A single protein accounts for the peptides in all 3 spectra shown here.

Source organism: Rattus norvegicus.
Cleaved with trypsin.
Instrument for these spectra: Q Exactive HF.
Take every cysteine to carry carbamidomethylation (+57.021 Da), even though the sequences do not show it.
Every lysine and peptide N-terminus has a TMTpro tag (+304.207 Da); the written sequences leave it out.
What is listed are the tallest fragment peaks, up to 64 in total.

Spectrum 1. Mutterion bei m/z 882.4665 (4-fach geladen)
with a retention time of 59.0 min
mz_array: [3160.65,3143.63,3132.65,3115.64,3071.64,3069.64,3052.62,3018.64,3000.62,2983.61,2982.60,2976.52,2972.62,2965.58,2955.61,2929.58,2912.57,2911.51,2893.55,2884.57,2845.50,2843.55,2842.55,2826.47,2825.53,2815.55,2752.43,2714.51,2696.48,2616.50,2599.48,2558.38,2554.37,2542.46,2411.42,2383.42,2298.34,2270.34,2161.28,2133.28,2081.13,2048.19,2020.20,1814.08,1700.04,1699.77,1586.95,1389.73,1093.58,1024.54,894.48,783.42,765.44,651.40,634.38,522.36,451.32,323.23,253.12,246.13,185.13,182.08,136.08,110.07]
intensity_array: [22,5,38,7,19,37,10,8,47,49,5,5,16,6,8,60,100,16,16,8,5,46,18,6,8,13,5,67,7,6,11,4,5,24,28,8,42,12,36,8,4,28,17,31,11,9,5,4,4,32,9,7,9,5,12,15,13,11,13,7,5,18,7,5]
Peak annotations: y1 at 182.08; y2 at 253.12; b9 at 1586.95; b10 at 1700.04; b11 at 1814.08; b13 at 2048.19; b14 at 2161.28; b15 at 2298.34; b16 at 2411.42; b17 at 2542.46; b18 at 2599.48; b19 at 2714.51; b20 at 2843.55; b19-H2O at 2696.48; b20-H2O at 2825.53; b21-H2O at 2912.57; b22-H2O at 2983.61; b23-H2O at 3143.63; a13 at 2020.20; a14 at 2133.28; a15 at 2270.34; a16 at 2383.42; a20 at 2815.55; IA internal at 185.13; imm H at 110.07; imm Y at 136.08
Potential peptides:
  NSKPVHTTILNPHIHLMGDESACIAY	99%

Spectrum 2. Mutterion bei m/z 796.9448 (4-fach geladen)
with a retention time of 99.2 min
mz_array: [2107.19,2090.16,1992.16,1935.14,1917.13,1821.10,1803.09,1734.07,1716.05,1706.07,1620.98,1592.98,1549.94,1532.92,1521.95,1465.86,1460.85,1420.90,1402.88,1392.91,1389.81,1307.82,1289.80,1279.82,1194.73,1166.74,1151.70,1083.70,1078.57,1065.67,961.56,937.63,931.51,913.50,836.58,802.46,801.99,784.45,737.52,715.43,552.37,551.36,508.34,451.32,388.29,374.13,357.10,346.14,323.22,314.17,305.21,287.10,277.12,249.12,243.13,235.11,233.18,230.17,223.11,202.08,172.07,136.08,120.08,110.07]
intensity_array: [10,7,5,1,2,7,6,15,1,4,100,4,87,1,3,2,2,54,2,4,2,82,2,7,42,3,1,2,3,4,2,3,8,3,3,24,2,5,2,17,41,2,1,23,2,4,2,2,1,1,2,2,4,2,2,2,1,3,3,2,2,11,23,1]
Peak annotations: y1 at 451.32; y2 at 552.37; y3 at 715.43; y4 at 802.46; y5 at 931.51; y6 at 1078.57; b1 at 737.52; b2 at 836.58; b3 at 937.63; b5 at 1194.73; b6 at 1307.82; b7 at 1420.90; b8 at 1549.94; b9 at 1620.98; b10 at 1734.07; b11 at 1821.10; b12 at 1935.14; b13 at 1992.16; b14 at 2107.19; y4-H2O at 784.45; y5-H2O at 913.50; b6-H2O at 1289.80; b7-H2O at 1402.88; b8-NH3 at 1532.92; b9-H2O^2+ at 801.99; b10-H2O at 1716.05; b11-H2O at 1803.09; b12-H2O at 1917.13; b14-NH3 at 2090.16; a5 at 1166.74; a6 at 1279.82; a7 at 1392.91; a8 at 1521.95; a9 at 1592.98; a10 at 1706.07; NG internal at 172.07; SN internal at 202.08; IE internal at 243.13; FE-CO internal at 249.12; FE internal at 277.12; NGD internal at 287.10; IEA internal at 314.17; SNGD internal at 374.13; imm F at 120.08; imm Y at 136.08; cleaved tag at 305.21
Potential peptides:
  KVTEQLIEAISNGDFESYTK	99%

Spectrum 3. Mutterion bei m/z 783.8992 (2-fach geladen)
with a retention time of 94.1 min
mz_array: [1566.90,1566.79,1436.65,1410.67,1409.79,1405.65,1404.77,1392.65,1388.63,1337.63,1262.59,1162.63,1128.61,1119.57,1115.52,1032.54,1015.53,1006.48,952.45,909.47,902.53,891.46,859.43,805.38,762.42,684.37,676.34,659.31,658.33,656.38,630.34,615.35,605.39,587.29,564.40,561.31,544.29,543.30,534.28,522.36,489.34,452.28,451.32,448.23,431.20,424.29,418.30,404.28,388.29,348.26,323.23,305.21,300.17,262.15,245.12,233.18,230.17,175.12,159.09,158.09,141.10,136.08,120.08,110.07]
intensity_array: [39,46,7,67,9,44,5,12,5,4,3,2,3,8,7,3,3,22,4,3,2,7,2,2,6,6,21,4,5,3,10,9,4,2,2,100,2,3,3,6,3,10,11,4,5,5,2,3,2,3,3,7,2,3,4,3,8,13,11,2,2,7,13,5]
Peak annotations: y1 at 175.12; y2 at 262.15; y3 at 448.23; y4 at 561.31; y5 at 676.34; y6 at 805.38; y7 at 952.45; y8 at 1115.52; b1 at 452.28; b2 at 615.35; b3 at 762.42; b4 at 891.46; b5 at 1006.48; b6 at 1119.57; y1-NH3 at 158.09; y2-NH3 at 245.12; y3-NH3 at 431.20; y4-H2O at 543.30; y4-NH3 at 544.29; y5-H2O at 658.33; y5-NH3 at 659.31; a1 at 424.29; precursor at 1566.79; LW internal at 300.17; imm F at 120.08; imm Y at 136.08; imm W at 159.09; cleaved tag at 305.21
Potential peptides:
  FYFEN(deam)LWSR	99%

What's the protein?
Calcium/calmodulin-dependent protein kinase type II subunit alpha (Camk2a, P11275).

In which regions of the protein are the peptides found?
KVTEQLIEAISNGDFESYTK (352-371), FYFENLWSR (397-405), NSKPVHTTILNPHIHLMGDESACIAY (406-431).

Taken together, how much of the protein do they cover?
The coverage comes to 55 of 478 residues, or 12%.